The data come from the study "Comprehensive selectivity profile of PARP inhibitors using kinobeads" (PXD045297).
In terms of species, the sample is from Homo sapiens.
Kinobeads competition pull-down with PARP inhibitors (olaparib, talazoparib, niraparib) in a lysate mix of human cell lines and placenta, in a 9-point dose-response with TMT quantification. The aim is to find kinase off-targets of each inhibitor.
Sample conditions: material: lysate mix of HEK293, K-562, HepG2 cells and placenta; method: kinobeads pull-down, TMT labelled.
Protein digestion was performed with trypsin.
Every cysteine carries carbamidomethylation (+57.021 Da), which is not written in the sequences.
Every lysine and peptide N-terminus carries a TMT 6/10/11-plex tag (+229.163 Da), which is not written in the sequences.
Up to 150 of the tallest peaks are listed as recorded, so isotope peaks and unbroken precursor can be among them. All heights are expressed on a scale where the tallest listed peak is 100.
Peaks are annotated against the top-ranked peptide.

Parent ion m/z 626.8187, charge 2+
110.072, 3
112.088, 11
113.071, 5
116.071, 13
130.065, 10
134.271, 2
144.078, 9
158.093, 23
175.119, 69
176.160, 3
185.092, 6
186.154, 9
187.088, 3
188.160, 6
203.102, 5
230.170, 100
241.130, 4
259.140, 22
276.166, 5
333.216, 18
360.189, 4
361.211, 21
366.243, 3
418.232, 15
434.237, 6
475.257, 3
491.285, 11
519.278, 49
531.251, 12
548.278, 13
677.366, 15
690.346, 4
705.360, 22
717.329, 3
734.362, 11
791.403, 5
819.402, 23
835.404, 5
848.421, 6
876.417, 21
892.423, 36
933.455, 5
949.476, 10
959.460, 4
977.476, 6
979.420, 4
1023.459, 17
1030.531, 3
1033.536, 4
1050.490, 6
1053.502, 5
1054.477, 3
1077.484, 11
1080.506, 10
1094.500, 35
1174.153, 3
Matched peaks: y1 175.12, y2 276.17, y4 434.24, y5 548.28, y6 734.36, y7 835.40, y8 892.42, b1 361.21, b2 418.23, b3 519.28, b4 705.36, b5 819.40, b6 876.42, b7 977.48, y1-NH3 158.09, y2-NH3 259.14, y3-NH3 360.19, y5-NH3 531.25, y6-NH3 717.33, b7-H2O 959.46, a1 333.22, a3 491.29, a4 677.37, a5 791.40, a7 949.48, int TT-H2O 185.09, int TT 203.10, R-NH3 immonium 112.09, whole tag 230.17
Likeliest peptide: MGTWNGTTR (prob. 0.99)
Modifications: only the fixed ones | Calculated mass: 1251.6233 Da | Precursor error: -0.4 ppm | Cleavages seen: 8 of 8 | From protein: Proto-oncogene tyrosine-protein kinase Src (SRC, P12931) | Protein positions: 286-294 | Order not shown by the fragments: none